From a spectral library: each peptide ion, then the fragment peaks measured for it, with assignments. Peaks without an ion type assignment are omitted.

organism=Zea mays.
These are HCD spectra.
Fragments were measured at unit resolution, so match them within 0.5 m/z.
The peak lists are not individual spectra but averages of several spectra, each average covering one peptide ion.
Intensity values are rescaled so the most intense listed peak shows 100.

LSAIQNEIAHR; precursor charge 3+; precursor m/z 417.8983
(175.15,100) y1
(739.42,70) y6
(383.26,69) y3
(496.35,58) y4
(157.11,58) y1-H2O
(867.50,52) y7
(173.05,42) a2
(625.41,33) y5
(312.24,25) y2
(201.13,23) b2
(272.17,18) b3
(740.44,17) y6 13C
(244.26,16) a3
(295.17,13) y2-NH3
(497.30,13) y4 13C
(384.34,13) y3 13C
(357.28,12) a4
(868.51,11) y7 13C
(192.13,10) y3(2+)
Confidence: 99%